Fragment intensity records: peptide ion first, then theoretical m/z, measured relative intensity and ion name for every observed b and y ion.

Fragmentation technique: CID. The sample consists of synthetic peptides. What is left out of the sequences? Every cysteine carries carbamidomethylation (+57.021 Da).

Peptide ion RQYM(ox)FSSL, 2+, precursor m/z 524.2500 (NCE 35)
219.134:47.5 <y2>
285.167:7.5 <b2>
298.136:1.2 <b4 2+>
306.166:12.5 <y3>
371.671:7.5 <b5 2+>
415.187:20.0 <b6 2+>
448.230:8.8 <b3>
453.234:25.0 <y4>
458.703:38.7 <b7 2+>
595.266:33.7 <b4>
600.270:8.8 <y5>
742.334:43.8 <b5>
763.333:5.0 <y6>
829.366:100.0 <b6>
916.398:62.5 <b7>

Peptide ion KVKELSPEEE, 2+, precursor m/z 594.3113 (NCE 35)
228.171:7.2 <b2>
277.103:8.4 <y2>
356.266:20.5 <b3>
406.146:2.4 <y3>
456.263:9.6 <b8 2+>
485.308:15.7 <b4>
503.198:97.6 <y4>
520.785:100.0 <b9 2+>
530.264:10.8 <y9 2+>
598.392:3.6 <b5>
685.424:69.9 <b6>
703.314:3.6 <y6>
782.477:3.6 <b7>
832.357:6.0 <y7>
911.520:34.9 <b8>
960.452:22.9 <y8>
1040.562:8.4 <b9>
1059.520:15.7 <y9>

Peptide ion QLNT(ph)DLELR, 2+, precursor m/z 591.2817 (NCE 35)
175.119:27.0 <y1>
242.150:7.0 <b2>
265.668:1.0 <y4 2+>
288.203:88.0 <y2>
323.182:1.0 <y5 2+>
356.193:11.0 <b3>
413.689:3.0 <y6 2+>
417.246:100.0 <y3>
470.710:29.0 <y7 2+>
527.252:6.0 <y8 2+>
530.330:46.0 <y4>
537.207:33.0 <b4>
645.357:31.0 <y5>
652.234:5.0 <b5>
765.318:6.0 <b6>
826.371:13.0 <y6>
894.360:8.0 <b7>
940.414:17.0 <y7>
1007.445:4.0 <b8>
1053.498:2.0 <y8>

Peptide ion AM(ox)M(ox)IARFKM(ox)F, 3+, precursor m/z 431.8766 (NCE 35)
166.086:12.9 <y1>
219.080:9.7 <b2>
313.122:6.5 <y2>
353.672:16.1 <b6 2+>
366.115:6.5 <b3>
372.697:6.5 <y5 2+>
408.215:51.6 <y6 2+>
464.757:25.8 <y7 2+>
491.254:9.7 <b8 2+>
538.275:100.0 <y8 2+>
564.772:12.9 <b9 2+>
611.793:54.8 <y9 2+>

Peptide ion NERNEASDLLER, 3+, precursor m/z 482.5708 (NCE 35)
175.119:10.0 <y1>
200.601:2.0 <b3 2+>
209.126:1.0 <y3 2+>
244.093:6.0 <b2>
257.622:1.0 <b4 2+>
265.668:5.0 <y4 2+>
304.162:30.0 <y2>
322.143:15.0 <b5 2+>
323.182:5.0 <y5 2+>
357.662:46.0 <b6 2+>
366.698:22.0 <y6 2+>
400.194:5.0 <b3>
401.178:23.0 <b7 2+>
402.217:9.0 <y7 2+>
417.246:100.0 <y3>
458.691:46.0 <b8 2+>
466.738:6.0 <y8 2+>
514.237:5.0 <b4>
515.233:40.0 <b9 2+>
523.759:4.0 <y9 2+>
530.330:30.0 <y4>
571.775:27.0 <b10 2+>
601.810:15.0 <y10 2+>
636.297:12.0 <b11 2+>
643.279:29.0 <b5>
645.357:39.0 <y5>
666.331:9.0 <y11 2+>
714.317:22.0 <b6>
732.389:60.0 <y6>
801.349:5.0 <b7>
803.426:5.0 <y7>
916.375:9.0 <b8>
1029.460:2.0 <b9>

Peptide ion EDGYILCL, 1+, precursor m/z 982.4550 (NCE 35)
292.133:4.2 <y2>
302.098:1.1 <b3>
405.217:38.9 <y3>
465.162:7.4 <b4>
518.301:16.8 <y4>
578.246:33.7 <b5>
681.364:6.3 <y5>
691.330:75.8 <b6>
738.385:21.1 <y6>
851.360:100.0 <b7>

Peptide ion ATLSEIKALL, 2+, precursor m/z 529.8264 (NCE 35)
173.092:3.3 <b2>
245.186:8.2 <y2>
286.176:3.3 <b3>
316.223:3.3 <y3>
372.219:3.3 <b7 2+>
373.208:8.2 <b4>
407.737:11.5 <b8 2+>
444.318:59.0 <y4>
464.279:78.7 <b9 2+>
494.308:11.5 <y9 2+>
502.251:27.9 <b5>
557.402:34.4 <y5>
615.335:18.0 <b6>
686.445:22.9 <y6>
743.430:8.2 <b7>
773.477:44.3 <y7>
814.467:50.8 <b8>
886.561:22.9 <y8>
927.551:100.0 <b9>

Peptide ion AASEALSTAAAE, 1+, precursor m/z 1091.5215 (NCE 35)
543.277:6.2 <b6>
549.251:3.1 <y6>
630.309:4.1 <b7>
662.336:3.1 <y7>
731.357:9.3 <b8>
733.373:2.1 <y8>
802.394:37.1 <b9>
873.431:72.2 <b10>
944.468:100.0 <b11>
949.447:3.1 <y10>